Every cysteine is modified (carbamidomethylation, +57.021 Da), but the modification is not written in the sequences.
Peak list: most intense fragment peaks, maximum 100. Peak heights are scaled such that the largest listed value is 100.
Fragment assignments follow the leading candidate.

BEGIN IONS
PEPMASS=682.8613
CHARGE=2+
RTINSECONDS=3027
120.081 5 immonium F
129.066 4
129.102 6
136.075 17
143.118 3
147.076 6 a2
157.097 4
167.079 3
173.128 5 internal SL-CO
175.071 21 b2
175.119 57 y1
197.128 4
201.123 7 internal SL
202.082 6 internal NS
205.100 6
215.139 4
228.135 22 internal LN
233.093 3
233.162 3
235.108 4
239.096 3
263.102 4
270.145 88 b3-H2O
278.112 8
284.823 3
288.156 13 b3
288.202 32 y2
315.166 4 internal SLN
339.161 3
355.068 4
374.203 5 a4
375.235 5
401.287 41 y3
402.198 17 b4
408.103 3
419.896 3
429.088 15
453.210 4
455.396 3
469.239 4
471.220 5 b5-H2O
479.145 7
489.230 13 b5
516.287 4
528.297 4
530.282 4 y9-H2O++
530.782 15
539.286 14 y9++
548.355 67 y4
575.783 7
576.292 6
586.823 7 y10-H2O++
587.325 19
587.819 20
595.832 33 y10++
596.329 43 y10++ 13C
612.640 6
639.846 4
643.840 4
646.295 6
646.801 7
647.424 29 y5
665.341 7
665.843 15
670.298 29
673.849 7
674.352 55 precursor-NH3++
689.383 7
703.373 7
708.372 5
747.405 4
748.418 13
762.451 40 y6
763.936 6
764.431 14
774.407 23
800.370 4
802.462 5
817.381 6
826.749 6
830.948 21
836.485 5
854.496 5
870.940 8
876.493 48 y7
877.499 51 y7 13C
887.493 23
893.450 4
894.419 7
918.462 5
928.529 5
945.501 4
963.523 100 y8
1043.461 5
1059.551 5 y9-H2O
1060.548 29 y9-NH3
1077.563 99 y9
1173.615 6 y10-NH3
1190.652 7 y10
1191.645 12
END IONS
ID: SSLNSNDVFLLR
Probability correct: 99%
Calculated mass: 1363.7096 Da | Precursor error: -1.1 ppm | Bonds covered: 10 of 11 | Source protein: Advillin (AVIL, O75366) | Taxon: Homo sapiens | Observed mass: 1363.708 Da | Order not shown by the fragments: none

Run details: The sample was taken from Homo sapiens. The fragmentation method was HCD.